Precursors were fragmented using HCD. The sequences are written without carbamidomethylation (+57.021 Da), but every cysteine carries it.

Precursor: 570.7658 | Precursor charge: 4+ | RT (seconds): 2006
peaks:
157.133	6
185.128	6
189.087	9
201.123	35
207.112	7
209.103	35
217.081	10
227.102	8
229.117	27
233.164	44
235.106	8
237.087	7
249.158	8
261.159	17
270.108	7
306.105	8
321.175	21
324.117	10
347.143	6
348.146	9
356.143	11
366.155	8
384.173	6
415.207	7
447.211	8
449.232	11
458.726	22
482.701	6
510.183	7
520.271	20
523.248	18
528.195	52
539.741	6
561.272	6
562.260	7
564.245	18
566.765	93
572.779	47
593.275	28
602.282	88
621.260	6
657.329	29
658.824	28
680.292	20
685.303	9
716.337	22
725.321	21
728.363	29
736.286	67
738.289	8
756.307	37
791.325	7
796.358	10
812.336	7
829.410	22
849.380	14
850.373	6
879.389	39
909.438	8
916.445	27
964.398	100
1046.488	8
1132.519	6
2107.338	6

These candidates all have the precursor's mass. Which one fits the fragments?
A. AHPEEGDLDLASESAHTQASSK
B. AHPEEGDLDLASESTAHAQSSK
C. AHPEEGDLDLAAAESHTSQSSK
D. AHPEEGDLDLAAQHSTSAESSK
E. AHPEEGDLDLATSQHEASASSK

The answer is B.

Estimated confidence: firm
Fragment annotation:
b9 964.398
y11^2 566.765
y12^2 602.282
b7 736.286
PEEGD internal 528.195
b2 209.103
DL-CO internal 201.123
y7 728.363
y6 657.329
y12-H2O^2 593.275
y13^2 658.824
y9 916.445
DL internal 229.117
y8 829.410
y9^2 458.726
y14^2 716.337
y3 321.175
y5 520.271
y10^2 523.248
b5 564.245
PEE internal 356.143
y4 449.232
SE internal 217.081
ST internal 189.087
PE internal 227.102
y8^2 415.207
y11 1132.519
b6 621.260
b9^2 482.701
LA-CO internal 157.133
LA internal 185.128